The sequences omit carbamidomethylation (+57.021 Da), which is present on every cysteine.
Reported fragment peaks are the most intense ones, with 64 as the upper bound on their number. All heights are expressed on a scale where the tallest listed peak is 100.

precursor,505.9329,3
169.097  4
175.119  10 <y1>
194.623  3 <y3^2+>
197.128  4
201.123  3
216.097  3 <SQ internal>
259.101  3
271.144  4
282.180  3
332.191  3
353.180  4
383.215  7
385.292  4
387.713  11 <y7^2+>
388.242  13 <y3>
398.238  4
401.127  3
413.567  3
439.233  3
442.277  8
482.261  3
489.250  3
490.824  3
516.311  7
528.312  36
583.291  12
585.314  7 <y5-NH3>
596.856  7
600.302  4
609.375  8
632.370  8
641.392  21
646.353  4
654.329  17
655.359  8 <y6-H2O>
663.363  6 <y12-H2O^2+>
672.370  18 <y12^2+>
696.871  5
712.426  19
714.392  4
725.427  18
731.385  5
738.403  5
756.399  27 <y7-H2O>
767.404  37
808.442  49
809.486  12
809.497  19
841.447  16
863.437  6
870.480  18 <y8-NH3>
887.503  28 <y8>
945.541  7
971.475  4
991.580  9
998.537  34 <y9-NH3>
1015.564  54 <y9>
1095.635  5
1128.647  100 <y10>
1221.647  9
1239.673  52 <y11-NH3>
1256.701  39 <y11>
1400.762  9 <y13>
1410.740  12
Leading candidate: DGSQLQLTAVDGRR (confidence 99%)
Elemental formula: C61H106N22O23
Precursor error: -2.1 ppm
Explained intensity: 50%
Bonds covered: 9 of 13
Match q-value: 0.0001
Protein match: AAA+ ATPase domain-containing protein (CHLRE_12g485800v5, A8IL08)
Protein positions: 153-166
Species: Chlamydomonas reinhardtii
Measured neutral mass: 1514.777 Da

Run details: The sample was taken from Chlamydomonas reinhardtii. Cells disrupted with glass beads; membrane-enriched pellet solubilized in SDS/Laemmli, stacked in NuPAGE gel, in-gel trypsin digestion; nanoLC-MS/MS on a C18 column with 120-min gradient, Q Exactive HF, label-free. Proteolysis was carried out with trypsin. Note that the instrument was Q Exactive HF.